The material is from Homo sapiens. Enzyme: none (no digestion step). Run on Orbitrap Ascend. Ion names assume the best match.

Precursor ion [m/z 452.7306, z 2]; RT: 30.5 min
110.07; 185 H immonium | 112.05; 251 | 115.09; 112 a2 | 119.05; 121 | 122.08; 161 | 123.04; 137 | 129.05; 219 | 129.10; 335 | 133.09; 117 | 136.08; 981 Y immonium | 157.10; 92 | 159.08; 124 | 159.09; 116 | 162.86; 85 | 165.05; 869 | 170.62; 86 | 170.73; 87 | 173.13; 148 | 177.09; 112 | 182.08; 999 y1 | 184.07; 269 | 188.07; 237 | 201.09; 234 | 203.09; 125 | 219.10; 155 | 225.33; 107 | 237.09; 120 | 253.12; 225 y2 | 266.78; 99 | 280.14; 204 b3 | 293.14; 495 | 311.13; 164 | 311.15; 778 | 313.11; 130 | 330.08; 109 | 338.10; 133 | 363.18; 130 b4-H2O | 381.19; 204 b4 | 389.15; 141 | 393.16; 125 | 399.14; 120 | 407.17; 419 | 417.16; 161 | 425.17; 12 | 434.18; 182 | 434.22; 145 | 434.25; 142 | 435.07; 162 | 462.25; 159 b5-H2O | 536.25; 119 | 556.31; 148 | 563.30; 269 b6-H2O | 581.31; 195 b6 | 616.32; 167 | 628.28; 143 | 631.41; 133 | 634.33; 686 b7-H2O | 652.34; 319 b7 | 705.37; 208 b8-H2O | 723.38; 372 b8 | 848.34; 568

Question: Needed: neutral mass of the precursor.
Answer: Mass (neutral) 903.447 Da, computed as (m/z − 1.00728) × 2.

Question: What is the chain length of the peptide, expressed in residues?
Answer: Its length is 9 residues.

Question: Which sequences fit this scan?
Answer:
  AAHTVTAAY - 99%

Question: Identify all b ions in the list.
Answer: b3, b4, b6, b7 and b8.

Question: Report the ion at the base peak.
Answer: The peak at m/z 182.08 is the ion y1, which here means the last residue (Y), charge 1+.

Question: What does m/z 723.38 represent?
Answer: m/z 723.38 corresponds to b8, i.e. the first 8 residues (AAHTVTAA), charge 1+.

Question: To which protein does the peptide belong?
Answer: Zinc finger RNA-binding protein (ZFR, Q96KR1), residues 72 to 80.